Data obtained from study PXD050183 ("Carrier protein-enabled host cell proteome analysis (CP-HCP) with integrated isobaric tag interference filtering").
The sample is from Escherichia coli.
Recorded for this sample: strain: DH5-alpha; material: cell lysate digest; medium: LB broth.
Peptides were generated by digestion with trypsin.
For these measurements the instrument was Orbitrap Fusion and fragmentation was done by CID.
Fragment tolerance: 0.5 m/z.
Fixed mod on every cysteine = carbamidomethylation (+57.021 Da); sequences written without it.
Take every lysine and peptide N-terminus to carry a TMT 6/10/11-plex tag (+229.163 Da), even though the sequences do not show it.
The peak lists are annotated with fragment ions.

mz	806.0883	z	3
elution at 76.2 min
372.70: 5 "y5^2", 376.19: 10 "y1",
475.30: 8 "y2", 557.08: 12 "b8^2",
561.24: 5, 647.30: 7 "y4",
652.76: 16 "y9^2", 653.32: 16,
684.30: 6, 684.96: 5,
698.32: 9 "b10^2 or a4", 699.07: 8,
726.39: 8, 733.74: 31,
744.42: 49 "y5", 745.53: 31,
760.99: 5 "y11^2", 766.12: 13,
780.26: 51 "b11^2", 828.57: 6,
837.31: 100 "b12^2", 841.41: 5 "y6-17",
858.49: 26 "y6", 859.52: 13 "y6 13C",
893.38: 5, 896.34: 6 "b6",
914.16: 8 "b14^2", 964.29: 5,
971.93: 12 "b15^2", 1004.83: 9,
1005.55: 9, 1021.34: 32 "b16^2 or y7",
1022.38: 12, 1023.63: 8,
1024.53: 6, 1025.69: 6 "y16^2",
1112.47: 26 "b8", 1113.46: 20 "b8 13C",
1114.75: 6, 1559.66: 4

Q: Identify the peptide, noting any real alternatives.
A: HPFDGITDPWYNPGDVK (confidence 0.99)

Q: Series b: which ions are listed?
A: b6, b8, b11, b12, b14 and b15.

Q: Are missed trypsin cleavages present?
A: Count: 0.

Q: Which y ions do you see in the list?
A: y1, y2, y4, y5, y6, y9, y11 and y16.